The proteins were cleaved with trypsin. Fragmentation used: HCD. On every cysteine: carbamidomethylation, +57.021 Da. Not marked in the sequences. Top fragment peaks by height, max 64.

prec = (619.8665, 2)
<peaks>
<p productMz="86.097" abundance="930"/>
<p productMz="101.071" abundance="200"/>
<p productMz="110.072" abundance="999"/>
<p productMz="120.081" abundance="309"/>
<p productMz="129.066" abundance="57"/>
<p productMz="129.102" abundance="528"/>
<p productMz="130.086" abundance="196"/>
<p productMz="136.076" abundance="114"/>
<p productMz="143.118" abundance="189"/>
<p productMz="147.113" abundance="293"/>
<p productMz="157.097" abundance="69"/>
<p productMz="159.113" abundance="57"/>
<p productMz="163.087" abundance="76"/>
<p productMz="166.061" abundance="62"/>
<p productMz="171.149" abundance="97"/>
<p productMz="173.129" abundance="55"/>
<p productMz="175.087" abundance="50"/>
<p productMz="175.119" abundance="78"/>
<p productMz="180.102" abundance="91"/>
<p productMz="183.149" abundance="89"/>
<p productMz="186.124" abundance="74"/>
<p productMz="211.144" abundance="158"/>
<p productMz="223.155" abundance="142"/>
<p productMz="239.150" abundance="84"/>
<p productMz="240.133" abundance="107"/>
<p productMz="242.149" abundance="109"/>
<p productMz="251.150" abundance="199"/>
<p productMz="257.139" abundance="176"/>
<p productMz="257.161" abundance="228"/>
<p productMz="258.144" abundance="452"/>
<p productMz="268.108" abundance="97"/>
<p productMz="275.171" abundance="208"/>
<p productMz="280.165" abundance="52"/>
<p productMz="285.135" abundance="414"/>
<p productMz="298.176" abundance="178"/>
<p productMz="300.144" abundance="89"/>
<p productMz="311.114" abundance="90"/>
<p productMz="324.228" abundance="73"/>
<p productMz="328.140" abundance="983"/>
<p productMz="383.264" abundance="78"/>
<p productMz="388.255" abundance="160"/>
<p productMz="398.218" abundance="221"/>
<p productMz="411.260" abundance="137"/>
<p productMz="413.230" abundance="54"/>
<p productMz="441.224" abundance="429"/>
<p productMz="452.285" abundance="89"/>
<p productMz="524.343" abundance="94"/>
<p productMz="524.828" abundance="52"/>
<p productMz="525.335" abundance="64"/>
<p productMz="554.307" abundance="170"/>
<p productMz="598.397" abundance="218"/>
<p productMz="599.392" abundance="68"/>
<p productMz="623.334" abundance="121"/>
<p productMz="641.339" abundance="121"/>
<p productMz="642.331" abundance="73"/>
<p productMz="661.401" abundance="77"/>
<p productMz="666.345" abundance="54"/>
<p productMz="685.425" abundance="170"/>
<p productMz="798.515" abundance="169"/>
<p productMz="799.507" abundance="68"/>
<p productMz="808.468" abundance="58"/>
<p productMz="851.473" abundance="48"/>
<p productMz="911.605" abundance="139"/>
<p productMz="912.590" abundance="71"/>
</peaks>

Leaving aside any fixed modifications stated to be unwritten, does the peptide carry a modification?
The answer is yes: carbamylation on the N-terminus.

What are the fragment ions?
Imm-L/I 86.097
Imm-Q 101.071
Imm-H 110.072
Imm-F 120.081
y1-H2O 129.102
y1-NH3 130.086
y1 147.113
a1 163.087
int PL-CO 183.149
int PL 211.144
int HL-CO 223.155
int IQ 242.149
int HL 251.150
y2-H2O 257.161
y2-NH3 258.144
y2 275.171
int ISP-H2O 280.165
int ISP 298.176
a2 300.144
int PLI 324.228
b2 328.140
y3 388.255
int LISP 411.260
a3 413.230
b3 441.224
int PLIQ 452.285
y9^2 524.828
y9^2 iso1 525.335
b4 554.307
y5 598.397
b5-H2O 623.334
b5 641.339
y6 685.425
y7 798.515
b7 851.473

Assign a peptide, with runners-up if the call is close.
(carb)-FHLISPLIQK
Confidence: 99%

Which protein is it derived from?
Nardilysin (NRDC, O43847), residues 708 to 717.